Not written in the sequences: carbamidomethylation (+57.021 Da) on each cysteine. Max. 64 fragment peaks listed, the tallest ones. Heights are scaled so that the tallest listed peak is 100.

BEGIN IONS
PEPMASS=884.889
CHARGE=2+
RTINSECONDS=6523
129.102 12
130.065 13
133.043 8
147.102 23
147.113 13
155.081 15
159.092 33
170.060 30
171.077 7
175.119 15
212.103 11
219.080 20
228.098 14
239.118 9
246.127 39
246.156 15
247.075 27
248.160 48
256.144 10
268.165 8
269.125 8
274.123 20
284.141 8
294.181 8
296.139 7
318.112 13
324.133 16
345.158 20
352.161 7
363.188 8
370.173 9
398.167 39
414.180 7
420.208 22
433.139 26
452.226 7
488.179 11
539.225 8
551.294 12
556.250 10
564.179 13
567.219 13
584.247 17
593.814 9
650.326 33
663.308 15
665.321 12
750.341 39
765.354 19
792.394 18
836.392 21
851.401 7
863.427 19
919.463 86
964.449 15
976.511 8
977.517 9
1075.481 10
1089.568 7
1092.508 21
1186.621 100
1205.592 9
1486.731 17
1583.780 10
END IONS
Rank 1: DMADMIQQAN[Deamidated]GAFEAR (confidence 99%)
Modifications: deamidation on N10 | Bonds covered: 11 of 15 | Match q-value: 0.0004 | Taxon: Chlamydomonas reinhardtii | Observed mass: 1767.763 Da | Order not shown by the fragments: D1-M2, G11-E14
Fragment assignments: 175.119: y1, 219.080: a2, 246.156: y2, 247.075: b2, 318.112: b3, 433.139: b4, 564.179: b5, 650.326: y6, 765.354: y7, 836.392: y8, 964.449: y9, 1075.481: y10-NH3, 1092.508: y10, 1205.592: y11

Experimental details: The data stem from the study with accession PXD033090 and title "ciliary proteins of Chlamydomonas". The sample is from Chlamydomonas reinhardtii. Sample details: strain: 21gr (CC-1690, mt+); genotype: wild type; material: cilia. The protein sample was treated with trypsin for digestion. Which instrument and fragmentation? Q Exactive HF and HCD.